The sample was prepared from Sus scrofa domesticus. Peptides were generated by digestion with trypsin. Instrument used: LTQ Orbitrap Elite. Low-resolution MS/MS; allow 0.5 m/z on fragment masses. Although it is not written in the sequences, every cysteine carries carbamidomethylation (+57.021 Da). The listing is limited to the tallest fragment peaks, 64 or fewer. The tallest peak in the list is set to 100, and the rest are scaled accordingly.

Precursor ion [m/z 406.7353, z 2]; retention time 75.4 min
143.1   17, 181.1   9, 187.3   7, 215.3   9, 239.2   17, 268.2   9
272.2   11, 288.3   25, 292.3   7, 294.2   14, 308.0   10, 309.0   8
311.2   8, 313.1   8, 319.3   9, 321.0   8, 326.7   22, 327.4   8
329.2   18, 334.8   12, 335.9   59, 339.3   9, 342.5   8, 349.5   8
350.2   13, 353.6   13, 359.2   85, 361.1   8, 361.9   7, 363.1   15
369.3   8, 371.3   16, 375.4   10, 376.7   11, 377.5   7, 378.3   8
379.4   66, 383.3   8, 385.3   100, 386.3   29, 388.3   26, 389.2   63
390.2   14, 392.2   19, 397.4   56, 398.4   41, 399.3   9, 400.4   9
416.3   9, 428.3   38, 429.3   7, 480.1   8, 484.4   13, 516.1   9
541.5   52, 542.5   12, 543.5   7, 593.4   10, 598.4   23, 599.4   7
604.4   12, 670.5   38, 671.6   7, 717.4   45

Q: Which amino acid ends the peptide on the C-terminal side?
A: Leucine or isoleucine [L/I].

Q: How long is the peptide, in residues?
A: Number of residues: 8.

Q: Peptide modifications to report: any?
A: No modifications to list.

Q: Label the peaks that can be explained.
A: y(2) 288.3 | y(3) 385.3 | y(4) 484.4 | y(5) 541.5 | y(6) 670.5 | y(6)²⁺ 335.9 | y(7)²⁺ 371.3 | b(2) 143.1 | b(3) 272.2 | b(4) 329.2 | b(5) 428.3 | b(4)-H2O 311.2 | y(3) 13C 386.3 | b(5) 13C 429.3 | y(5) 13C 542.5 | y(6) 13C 671.6

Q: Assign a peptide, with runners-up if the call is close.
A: AAEGVPRL, very strong

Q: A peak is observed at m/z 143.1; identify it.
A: The peak at m/z 143.1 is assigned to b(2), which represents the first 2 residues (AA), charge 1+.